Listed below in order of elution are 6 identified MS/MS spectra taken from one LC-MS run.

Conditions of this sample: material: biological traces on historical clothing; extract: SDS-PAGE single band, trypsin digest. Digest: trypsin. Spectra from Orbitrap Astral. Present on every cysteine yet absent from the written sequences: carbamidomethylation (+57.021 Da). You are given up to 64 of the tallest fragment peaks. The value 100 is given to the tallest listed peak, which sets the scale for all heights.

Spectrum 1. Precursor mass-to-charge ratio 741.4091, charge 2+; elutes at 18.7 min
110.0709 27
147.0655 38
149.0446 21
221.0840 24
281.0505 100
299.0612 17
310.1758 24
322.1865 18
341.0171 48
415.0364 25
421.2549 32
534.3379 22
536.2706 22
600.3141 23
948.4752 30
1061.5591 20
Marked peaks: y2 +YK at 310.1758, y4 +PE at 536.2706, y8 at 948.4752, y9 +L at 1061.5591, b4 at 421.2549, b5 +L at 534.3379, int(IAH) at 322.1865, Imm-H at 110.0709
Possible peptides:
- VIAHLVQANPEYK	0.90
PTMs: none
Elemental formula: C68H108N18O19
Neutral mass: 1480.804 Da

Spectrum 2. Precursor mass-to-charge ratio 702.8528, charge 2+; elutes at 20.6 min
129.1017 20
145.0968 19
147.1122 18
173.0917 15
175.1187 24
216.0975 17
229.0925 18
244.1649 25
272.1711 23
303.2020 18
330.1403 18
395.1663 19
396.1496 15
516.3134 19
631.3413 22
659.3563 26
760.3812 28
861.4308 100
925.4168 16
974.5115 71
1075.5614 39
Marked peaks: y1 +R at 175.1187, y4 +EVL at 516.3134, y5 +D at 631.3413, y6 +E at 760.3812, y7 +T at 861.4308, y8 +L at 974.5115, y9 +T at 1075.5614, b3 +GGN at 229.0925, b4 +T at 330.1403, int(NT) at 216.0975
Possible peptides:
- GGNTTLTEDEVLR	0.99
PTMs: none
Elemental formula: C57H97N17O24
Neutral mass: 1403.691 Da

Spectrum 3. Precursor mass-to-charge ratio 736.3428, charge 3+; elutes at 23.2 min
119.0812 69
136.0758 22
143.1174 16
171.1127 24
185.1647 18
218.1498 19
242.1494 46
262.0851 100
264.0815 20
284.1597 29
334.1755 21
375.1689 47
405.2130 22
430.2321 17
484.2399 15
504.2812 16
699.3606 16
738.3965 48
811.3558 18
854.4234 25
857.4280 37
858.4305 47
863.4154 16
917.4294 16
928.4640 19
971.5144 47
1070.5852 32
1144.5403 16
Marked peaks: y2 +AK at 218.1498, y6 at 699.3606, y8 +GT at 857.4280, y9 +A at 928.4640, y11 +DT at 1144.5403, b2 +TC at 262.0851, b3 +I at 375.1689
Possible peptides:
- TCILVDDM(+15.99)VDTAGTLCHAAK	0.90
PTMs: oxidation on M8
Elemental formula: C90H151N25O33S3
Neutral mass: 2206.007 Da

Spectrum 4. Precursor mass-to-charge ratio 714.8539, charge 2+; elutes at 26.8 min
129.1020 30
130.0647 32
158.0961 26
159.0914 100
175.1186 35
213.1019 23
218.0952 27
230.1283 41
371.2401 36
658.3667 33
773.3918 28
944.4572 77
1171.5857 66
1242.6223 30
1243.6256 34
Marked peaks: y1 +R at 175.1186, y3 +PV at 371.2401, y5 +WT at 658.3667, y6 +D at 773.3918, y8 +GN at 944.4572, y11 +GGL at 1171.5857, y12 +A at 1242.6223, a2 at 230.1283, Imm-W at 159.0914, y12 iso1 at 1243.6256
Possible peptides:
- WAGGLGNDWTPVR	0.99
PTMs: none
Elemental formula: C65H93N19O18
Neutral mass: 1427.693 Da

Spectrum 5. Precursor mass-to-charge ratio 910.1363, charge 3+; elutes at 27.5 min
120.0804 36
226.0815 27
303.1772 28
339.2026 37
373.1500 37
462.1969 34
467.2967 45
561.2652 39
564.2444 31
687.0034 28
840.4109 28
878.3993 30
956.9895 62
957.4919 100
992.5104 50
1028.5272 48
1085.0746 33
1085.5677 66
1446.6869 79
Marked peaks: y2 +QR at 303.1772, y7 at 878.3993, y12 at 1446.6869, y17^2 at 956.9895, y18^2 +A at 992.5104, b4 at 462.1969, b5 +V at 561.2652, b2-18 at 226.0815, b3-18 at 373.1500, int(APGI) at 339.2026, int(PGIAK) at 467.2967, Imm-F at 120.0804, y17^2 iso1 at 957.4919
Possible peptides:
- ENFAVLAAPGIAKPQTELPADYEQR	0.90
PTMs: none
Elemental formula: C122H190N32O39
Neutral mass: 2727.387 Da

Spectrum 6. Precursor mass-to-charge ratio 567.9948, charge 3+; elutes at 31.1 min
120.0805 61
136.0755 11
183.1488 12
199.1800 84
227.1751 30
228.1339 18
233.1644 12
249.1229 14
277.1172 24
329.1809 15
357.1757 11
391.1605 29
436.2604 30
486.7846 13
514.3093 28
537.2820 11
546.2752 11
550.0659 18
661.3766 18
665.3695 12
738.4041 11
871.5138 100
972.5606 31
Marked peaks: y4 at 514.3093, y5 +F at 661.3766, y7 +PL at 871.5138, y7^2 at 436.2604, y8 +T at 972.5606, y8^2 at 486.7846, y12^2 at 738.4041, b2 +IL at 227.1751, a2 at 199.1800, int(NL) at 228.1339, int(FE-28) at 249.1229, int(FE) at 277.1172, int(NLT) at 329.1809, int(ENL) at 357.1757, int(FEN) at 391.1605, Imm-F at 120.0805
Possible peptides:
- ILFENLTPLFPNKR	0.90
PTMs: none
Elemental formula: C81H128N20O20
Neutral mass: 1700.963 Da